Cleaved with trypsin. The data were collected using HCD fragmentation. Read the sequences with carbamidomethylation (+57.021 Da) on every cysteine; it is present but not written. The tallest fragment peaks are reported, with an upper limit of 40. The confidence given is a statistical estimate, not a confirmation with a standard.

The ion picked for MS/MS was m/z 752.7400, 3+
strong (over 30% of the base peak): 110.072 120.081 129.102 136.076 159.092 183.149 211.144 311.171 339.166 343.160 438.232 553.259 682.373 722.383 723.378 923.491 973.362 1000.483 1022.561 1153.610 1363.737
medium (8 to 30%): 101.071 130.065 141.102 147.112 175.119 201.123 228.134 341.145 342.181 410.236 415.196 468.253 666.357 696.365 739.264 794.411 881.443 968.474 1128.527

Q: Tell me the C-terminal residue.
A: It is lysine (K).

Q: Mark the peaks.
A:
ion	m/z
y1 +K	147.112
y4 +SPH	468.253
y6 +LD	696.365
y8 +NI	923.491
y9 +V	1022.561
y10 +M	1153.610
y12 +PI	1363.737
y12^2+	682.373
b3 +(pyro)-QNI	339.166
b4 +V	438.232
b5 +D	553.259
y1-H2O	129.102
a3	311.171
a4	410.236
int LP-CO	183.149
int LP	211.144
int NI	228.134
int PIM	342.181
int DLGG	343.160
Imm-Q	101.071
Imm-H	110.072

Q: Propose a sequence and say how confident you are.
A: {"(pyro)-QNIVDLGGLPIMVNILDSPHK": "secure"}

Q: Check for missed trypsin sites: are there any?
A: No missed cleavages.

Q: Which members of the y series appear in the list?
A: y1, y4, y6, y8, y9, y10 and y12.

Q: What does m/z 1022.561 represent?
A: The peak at m/z 1022.561 comes from y9, that is, the last 9 residues (VNILDSPHK), charge 1+.

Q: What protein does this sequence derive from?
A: Outer dynein arm-docking complex subunit 2 (ODAD2, Q5T2S8), residues 529 to 549.